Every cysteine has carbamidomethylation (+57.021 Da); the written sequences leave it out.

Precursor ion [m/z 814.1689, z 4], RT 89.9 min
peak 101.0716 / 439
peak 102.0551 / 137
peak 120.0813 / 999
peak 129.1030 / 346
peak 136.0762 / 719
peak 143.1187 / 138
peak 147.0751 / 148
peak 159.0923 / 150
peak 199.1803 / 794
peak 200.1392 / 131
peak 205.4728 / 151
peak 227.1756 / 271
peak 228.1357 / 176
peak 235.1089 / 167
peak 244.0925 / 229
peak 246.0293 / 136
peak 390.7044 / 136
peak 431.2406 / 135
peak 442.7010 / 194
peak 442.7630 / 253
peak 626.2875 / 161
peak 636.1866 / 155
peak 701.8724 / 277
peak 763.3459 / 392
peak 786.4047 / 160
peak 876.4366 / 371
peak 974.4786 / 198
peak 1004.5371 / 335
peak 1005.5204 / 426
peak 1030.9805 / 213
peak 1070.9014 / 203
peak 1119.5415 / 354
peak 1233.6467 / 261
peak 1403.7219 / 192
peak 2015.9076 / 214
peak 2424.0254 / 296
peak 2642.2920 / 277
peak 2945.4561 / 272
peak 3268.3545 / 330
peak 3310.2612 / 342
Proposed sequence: ILENYSFVQVLTEEADGIIDKLHNSSYR [0.90]
Monoisotopic mass: 3252.6303 Da; Mass error: +5.0 ppm; Explained intensity: 56%; Cleavages seen: 8 of 27; Source protein: RNA-binding protein (FUT82_05415, A0A0B7GU21); Protein positions: 135-162
Identified fragments: immonium Q (101.07), immonium E (102.06), immonium F (120.08), immonium Y (136.08), a2 (199.18), internal-VQ-CO (200.14), b2 (227.18), internal-VQ (228.14), internal-SF (235.11), internal-EN (244.09), y5 (626.29), y12^2 (701.87), y6 (763.35), y14-NH3^2 (786.40), y7 (876.44), y17^2 (974.48), y8 (1004.54), y9 (1119.54)

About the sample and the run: The sample: material: cell pellet. Proteins were cut into peptides with trypsin. Mass spectrometer used: Q Exactive.